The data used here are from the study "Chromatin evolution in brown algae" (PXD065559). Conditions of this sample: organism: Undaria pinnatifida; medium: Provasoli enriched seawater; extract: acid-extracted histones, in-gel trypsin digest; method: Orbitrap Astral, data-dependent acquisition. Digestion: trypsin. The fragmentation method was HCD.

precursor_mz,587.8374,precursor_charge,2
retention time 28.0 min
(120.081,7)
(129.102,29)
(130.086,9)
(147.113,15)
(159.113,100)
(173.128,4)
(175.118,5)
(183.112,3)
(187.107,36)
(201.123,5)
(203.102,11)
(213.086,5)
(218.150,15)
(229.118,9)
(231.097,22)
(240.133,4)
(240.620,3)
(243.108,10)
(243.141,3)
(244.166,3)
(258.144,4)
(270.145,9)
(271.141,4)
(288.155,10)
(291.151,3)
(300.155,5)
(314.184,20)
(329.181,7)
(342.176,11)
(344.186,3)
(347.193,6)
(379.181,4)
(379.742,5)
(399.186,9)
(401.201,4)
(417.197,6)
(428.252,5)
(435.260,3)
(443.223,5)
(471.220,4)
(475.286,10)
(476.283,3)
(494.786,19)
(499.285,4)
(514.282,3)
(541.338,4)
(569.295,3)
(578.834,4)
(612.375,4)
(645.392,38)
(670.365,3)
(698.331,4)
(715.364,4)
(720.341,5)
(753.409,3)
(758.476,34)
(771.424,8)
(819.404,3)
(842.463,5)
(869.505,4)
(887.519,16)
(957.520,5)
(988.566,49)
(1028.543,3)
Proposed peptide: SVTELGLKEAK (99%)
Precursor mass error: -0.2 ppm
Matched intensity: 77%
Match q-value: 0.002
Interpreted peaks: a2 159.113; y9 988.566; y6 645.392; b2 187.107; y7 758.476; y1-H2O 129.102; internal-TE 231.097; y9++ 494.786; y8 887.519; y1 147.113; y2 218.150; internal-TE-CO 203.102; y4 475.286; b3 288.155; y1-NH3 130.086; b4-H2O 399.186; b3-H2O 270.145; y3-H2O 329.181; y3 347.193; b4 417.197; y7++ 379.742; internal-ELG 300.155; y2-NH3 201.123; b9 957.520; internal-GLKE 428.252; internal-TE-H2O 213.086; parent-H2O++ 578.834; y8-H2O 869.505; internal-TELG 401.201; internal-KE 258.144; internal-KE-H2O 240.133; y8-H2O++ 435.260; b6-H2O 569.295